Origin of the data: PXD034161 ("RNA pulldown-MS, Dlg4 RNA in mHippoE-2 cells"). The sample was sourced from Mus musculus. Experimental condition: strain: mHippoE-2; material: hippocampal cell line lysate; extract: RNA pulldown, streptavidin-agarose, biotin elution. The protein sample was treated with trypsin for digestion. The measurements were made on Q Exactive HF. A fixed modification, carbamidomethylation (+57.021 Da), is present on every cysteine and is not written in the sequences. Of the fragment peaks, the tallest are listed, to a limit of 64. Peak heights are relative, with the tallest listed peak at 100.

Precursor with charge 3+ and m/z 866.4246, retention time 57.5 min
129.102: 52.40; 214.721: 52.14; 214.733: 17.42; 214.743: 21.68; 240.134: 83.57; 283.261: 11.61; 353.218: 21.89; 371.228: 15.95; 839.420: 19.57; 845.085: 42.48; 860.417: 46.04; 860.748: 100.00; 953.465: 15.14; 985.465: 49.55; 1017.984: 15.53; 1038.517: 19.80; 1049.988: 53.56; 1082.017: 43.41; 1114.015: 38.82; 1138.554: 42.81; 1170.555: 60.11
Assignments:
- 1038.517: y9
- 985.465: y16^2+
- 1049.988: y17^2+ +E
- 1114.015: y18^2+ +Q
- 1170.555: y19^2+ +L
- 371.228: b3 +EKL
- 953.465: y16-CH4SO^2+
- 1017.984: y17-CH4SO^2+
- 1082.017: y18-CH4SO^2+
- 1138.554: y19-CH4SO^2+
- 240.134: b2-H2O
- 353.218: b3-H2O
- 845.085: prec-CH4SO^3+
- 860.417: prec-H2O^3+
- 860.748: prec-NH3^3+
Top candidate: EKLQEEM(ox)LQREEAESTLQSFR - 90%
PTMs: oxidation on M7 | Elemental formula: C108H177N31O41S | Precursor error: +3.1 ppm | Bonds covered: 5 of 20 | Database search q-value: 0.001 | From protein: Vimentin (Vim, P20152) | Position in protein: 187-207 | Species: Mus musculus | Stretches of unproven order: E1-K2, E6-E12, A13-R21